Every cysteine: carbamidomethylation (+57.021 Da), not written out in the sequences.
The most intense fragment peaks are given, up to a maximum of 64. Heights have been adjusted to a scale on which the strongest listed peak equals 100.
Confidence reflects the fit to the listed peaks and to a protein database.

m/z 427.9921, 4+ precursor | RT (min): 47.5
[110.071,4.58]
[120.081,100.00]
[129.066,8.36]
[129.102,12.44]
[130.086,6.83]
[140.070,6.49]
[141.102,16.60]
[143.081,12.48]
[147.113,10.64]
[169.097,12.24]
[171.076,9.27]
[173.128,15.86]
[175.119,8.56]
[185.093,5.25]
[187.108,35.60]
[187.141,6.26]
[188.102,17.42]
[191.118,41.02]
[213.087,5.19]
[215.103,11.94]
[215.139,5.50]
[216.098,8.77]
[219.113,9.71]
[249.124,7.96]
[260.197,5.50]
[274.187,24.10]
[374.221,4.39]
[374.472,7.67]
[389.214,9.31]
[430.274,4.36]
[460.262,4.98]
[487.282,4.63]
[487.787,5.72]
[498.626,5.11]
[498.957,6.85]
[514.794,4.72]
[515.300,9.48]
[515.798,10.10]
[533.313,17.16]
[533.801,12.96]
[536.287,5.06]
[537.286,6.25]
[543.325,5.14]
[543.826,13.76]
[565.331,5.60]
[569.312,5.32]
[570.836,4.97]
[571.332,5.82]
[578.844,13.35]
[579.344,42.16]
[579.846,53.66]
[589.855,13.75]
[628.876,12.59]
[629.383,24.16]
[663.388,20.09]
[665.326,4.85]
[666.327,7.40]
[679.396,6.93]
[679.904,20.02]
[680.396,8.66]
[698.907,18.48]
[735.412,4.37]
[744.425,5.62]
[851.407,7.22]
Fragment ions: 147.11: y1 +K, 260.20: y2 +L, 533.31: y9++, 589.86: y10++ +L, 663.39: y11++ +F, 698.91: y12++ +A, 498.63: y13+++ +P, 374.22: y13++++, 216.10: b2 +NT, 129.10: y1-H2O, 130.09: y1-NH3, 188.10: a2, 110.07: H immonium, 120.08: F immonium, 374.47: y13++++ iso1, 498.96: y13+++ iso1
Possible identities:
  NTPAFLAERLHQALK	near certain, 99%
Modified residues: none
Molecular formula: C77H125N23O21
Calculated mass: 1707.9420 Da
Precursor error: -1.6 ppm
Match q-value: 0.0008
Protein: Annexin A3 (Anxa3, O35639)
Taxon: Mus musculus
Measured neutral mass: 1707.939 Da
Residues whose order the peaks leave open: N1-T2, A7-A13

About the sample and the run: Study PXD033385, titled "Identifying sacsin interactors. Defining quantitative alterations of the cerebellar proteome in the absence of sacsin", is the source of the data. Species listed for the study: Homo sapiens and Mus musculus. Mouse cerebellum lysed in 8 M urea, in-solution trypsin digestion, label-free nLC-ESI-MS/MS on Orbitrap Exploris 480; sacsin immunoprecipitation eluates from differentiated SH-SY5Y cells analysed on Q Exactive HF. Sample details: strain: C57BL/6; material: cerebellum; genotype: Sacs knockout; extract: whole tissue lysate (8 M urea); method: Orbitrap Exploris 480. Peptides were generated by digestion with trypsin. Fragmentation = HCD.